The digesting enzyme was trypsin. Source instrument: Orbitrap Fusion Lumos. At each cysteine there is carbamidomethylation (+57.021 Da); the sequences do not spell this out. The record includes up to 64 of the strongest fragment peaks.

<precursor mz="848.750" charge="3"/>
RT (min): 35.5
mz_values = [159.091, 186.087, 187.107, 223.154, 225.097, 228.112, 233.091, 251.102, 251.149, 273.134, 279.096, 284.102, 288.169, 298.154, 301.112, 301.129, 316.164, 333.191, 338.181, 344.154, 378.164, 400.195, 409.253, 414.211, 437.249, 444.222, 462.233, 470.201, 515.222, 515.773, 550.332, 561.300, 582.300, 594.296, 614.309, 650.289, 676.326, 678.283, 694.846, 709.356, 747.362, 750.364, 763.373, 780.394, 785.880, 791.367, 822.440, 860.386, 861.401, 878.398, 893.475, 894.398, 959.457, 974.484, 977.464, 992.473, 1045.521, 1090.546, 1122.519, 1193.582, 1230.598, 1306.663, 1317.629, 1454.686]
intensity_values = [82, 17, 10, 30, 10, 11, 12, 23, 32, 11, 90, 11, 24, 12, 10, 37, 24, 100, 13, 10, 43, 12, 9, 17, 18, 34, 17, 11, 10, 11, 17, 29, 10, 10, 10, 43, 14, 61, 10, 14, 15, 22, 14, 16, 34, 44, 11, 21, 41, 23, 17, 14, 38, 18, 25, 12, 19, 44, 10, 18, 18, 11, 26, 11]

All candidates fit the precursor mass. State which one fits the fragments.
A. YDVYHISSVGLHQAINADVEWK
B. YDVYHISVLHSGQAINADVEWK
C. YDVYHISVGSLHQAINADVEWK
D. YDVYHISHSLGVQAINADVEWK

B; YDVYHISVLHSGQAINADVEWK. How many b and y ions match? 16 for A, 22 for B, 17 for C and 16 for D.

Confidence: 99%
Identified fragments: 159.09 Imm-W, 186.09 int(GQ), 187.11 int(SV), 223.15 int(HI-CO), 225.10 int(HS), 251.10 a2+, 251.15 int(HI), 273.13 int(YH-CO), 279.10 b2+, 301.11 int(NAD), 301.13 int(YH), 316.16 y2-NH3+, 333.19 y2+, 338.18 int(HIS), 344.15 int(SGQA), 378.16 b3+, 400.20 int(VYH), 414.21 int(YHI), 437.25 int(HISV), 444.22 y3-H2O+, 462.23 y3+, 515.22 int(DVYH), 561.30 y4+, 614.31 b10++, 650.29 a5+, 676.33 y5+, 678.28 b5+, 747.36 y6+, 750.36 b13++, 763.37 a6+, 785.88 b14++, 791.37 b6+, 860.39 b7-H2O+, 861.40 y7+, 878.40 b7+, 959.46 b8-H2O+, 974.48 y8+, 977.46 b8+, 992.47 b18++, 1045.52 y9+, 1090.55 b9+, 1230.60 y11+, 1317.63 y12+, 1454.69 y13+